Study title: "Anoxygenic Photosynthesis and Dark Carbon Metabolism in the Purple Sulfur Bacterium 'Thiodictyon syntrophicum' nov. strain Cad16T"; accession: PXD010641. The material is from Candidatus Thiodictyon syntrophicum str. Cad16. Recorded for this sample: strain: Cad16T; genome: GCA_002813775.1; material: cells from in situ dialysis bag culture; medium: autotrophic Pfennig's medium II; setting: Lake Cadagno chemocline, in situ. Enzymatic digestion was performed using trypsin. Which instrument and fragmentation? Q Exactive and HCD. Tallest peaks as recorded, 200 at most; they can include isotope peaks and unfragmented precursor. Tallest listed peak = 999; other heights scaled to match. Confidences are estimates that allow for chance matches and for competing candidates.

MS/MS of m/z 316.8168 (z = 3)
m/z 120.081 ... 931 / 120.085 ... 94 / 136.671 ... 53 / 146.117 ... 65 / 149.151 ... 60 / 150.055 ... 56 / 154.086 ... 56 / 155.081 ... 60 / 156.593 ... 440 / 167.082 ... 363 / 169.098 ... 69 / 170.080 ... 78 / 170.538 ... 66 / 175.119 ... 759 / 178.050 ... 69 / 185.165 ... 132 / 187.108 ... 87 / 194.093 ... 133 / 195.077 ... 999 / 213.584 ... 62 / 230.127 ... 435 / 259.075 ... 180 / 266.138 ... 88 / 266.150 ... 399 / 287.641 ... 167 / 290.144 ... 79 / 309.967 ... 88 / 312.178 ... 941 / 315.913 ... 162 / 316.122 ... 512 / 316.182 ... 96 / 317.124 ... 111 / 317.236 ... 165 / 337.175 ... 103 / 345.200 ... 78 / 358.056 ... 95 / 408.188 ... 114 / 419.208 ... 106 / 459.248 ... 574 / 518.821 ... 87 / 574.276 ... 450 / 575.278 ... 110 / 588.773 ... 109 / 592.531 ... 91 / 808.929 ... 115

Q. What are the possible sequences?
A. QM(ox)VDFHR
ID confidence: 0.99

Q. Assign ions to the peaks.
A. 120.08 Imm-F, 156.59 y2++, 175.12 y1+, 230.13 y3++, 259.08 b2-NH3+, 287.64 y4++, 312.18 y2+, 337.18 y5++, 459.25 y3+, 574.28 y4+, 575.28 y4+ M+1

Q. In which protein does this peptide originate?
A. Glucose-1-phosphate adenylyltransferase (THSYN_28005, A0A2K8UFT3), residues 141 to 147.

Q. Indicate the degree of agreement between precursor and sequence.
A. The calculated m/z comes out at 316.8167, for an error of +0.2 ppm.